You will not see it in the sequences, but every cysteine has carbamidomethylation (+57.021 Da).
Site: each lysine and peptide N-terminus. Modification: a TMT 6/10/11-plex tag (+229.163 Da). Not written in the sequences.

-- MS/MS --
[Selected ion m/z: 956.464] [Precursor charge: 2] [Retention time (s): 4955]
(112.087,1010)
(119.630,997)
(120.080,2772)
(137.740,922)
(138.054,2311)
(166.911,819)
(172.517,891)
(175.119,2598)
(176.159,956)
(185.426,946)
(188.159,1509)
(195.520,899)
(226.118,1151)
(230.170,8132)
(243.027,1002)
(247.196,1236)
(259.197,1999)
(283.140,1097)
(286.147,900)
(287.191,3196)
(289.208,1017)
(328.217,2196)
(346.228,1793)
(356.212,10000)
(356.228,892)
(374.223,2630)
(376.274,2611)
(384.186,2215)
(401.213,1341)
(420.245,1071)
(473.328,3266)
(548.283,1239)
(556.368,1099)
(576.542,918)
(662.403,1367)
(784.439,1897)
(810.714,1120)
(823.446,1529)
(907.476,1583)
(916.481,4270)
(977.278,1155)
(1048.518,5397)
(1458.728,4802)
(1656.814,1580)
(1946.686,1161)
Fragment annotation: y_1 +R at 175.119, y_3 +PE at 401.213, y_4 +F at 548.283, y_9 at 1048.518, y_13 at 1458.728, b_1 +G at 287.191, y_2-H2O at 286.147, y_3-NH3 at 384.186, b_2-H3PO4 at 356.212, b_7-H3PO4 at 823.446, a_1 at 259.197, prec-H3PO4²⁺ at 907.476, internal PQ at 226.118, internal GPQ at 283.140, imm R-NH3 at 112.087, imm F at 120.080, whole tag at 230.170
Best hit: GS(+79.97)PLAEGPQAFFPER (0.99)
Chemical formula: C81[13C]4H128N20[15N]O27P | Calculated mass: 1910.9131 Da | Source protein: RelA-associated inhibitor (PPP1R13L, Q8WUF5) | Protein's organism: Homo sapiens | Order not shown by the fragments: P3-E6, G7-F11, P13-E14

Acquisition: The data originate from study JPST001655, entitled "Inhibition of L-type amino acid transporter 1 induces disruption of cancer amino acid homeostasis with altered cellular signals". Derived from Homo sapiens. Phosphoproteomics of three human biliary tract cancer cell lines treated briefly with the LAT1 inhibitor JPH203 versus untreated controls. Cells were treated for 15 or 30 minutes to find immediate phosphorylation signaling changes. Conditions of this sample: material: biliary tract cancer cells; strain: KKU-100; time: 30 min; extract: Fe(III)-IMAC phosphopeptide enrichment. The protease here was trypsin. Data acquired on Q Exactive.